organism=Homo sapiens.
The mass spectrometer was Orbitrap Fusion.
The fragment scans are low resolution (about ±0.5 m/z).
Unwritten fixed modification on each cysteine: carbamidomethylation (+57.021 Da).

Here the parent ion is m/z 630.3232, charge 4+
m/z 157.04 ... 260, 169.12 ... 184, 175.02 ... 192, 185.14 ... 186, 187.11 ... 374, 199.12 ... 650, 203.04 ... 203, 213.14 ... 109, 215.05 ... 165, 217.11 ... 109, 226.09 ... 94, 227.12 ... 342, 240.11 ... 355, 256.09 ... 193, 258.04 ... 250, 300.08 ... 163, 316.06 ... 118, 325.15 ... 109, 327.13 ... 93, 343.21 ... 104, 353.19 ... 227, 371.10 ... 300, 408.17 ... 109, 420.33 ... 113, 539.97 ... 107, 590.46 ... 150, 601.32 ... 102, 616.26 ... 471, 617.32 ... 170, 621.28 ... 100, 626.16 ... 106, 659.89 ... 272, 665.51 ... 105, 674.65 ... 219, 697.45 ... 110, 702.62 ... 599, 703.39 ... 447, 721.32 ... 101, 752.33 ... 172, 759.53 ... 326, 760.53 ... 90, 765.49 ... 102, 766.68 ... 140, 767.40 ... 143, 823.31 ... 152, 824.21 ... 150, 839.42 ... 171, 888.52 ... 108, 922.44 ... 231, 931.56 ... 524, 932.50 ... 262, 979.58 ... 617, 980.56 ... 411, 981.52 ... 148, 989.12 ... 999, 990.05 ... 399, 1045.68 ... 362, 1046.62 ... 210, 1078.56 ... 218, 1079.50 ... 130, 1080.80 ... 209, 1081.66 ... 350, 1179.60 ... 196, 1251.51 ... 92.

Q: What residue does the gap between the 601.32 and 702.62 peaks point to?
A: gap=101.30; residue=threonine (T); residue mass=101.05

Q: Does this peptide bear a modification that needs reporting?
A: Yes, a heavy SILAC label on R12 and a heavy SILAC label on R22.

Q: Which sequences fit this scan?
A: ILMAIDSELVDR[+10.0083]DVVHTSEEAR[+10.0083] (very strong)

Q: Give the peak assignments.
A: 185.14 = y1 | 199.12 = a2 | 227.12 = b2 | 256.09 = y2 | 420.33 = y7^2 | 601.32 = y5 | 626.16 = prec-H2O^4 | 659.89 = y11^2 or y17^3 | 697.45 = y18^3 | 702.62 = y6 | 721.32 = y19^3 | 823.31 = y14^2 | 839.42 = y7 | 931.56 = y16^2 | 989.12 = y17^2 | 1045.68 = y18^2

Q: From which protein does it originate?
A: Exportin-T (XPOT, O43592), residues 145 to 166.

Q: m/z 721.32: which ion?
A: m/z 721.32 is due to y19^3, that is, the last 19 residues (AIDSELVDRDVVHTSEEAR), charge 3+.